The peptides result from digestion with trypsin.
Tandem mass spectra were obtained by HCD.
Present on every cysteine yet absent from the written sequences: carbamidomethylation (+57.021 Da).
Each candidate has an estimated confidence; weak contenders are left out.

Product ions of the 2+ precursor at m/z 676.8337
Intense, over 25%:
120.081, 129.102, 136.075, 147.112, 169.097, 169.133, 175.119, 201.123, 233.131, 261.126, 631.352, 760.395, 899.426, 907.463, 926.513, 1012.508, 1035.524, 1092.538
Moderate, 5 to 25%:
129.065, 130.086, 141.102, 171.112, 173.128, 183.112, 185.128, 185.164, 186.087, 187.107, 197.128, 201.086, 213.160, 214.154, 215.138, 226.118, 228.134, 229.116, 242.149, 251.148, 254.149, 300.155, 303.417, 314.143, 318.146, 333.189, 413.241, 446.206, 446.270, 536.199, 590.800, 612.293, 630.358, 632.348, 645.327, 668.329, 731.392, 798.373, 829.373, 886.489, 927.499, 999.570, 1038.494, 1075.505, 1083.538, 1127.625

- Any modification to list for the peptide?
  Yes, the peptide has oxidation on M1.

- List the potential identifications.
  M(+15.99)LGQFEGQLGTR
Assignment confidence: near certain, 99%
Close rivals: none close

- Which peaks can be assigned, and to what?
  m/z 120.081: immonium F
m/z 175.119: y1
m/z 197.128: b2-CH4SO
m/z 233.131: a2
m/z 254.149: b3-CH4SO
m/z 261.126: b2
m/z 318.146: b3
m/z 333.189: y3
m/z 446.206: b4
m/z 446.270: y4
m/z 631.352: y6
m/z 760.395: y7
m/z 907.463: y8
m/z 1035.524: y9
m/z 1075.505: y10-NH3
m/z 1092.538: y10

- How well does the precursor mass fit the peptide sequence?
  From the calculated m/z, 676.8350, an error of -1.9 ppm follows.

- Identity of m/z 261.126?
  The identity of the m/z 261.126 peak is b2: the first 2 residues (ML), charge 1+.

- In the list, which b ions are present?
  b2, b3 and b4.

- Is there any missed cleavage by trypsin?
  Missed cleavages: none.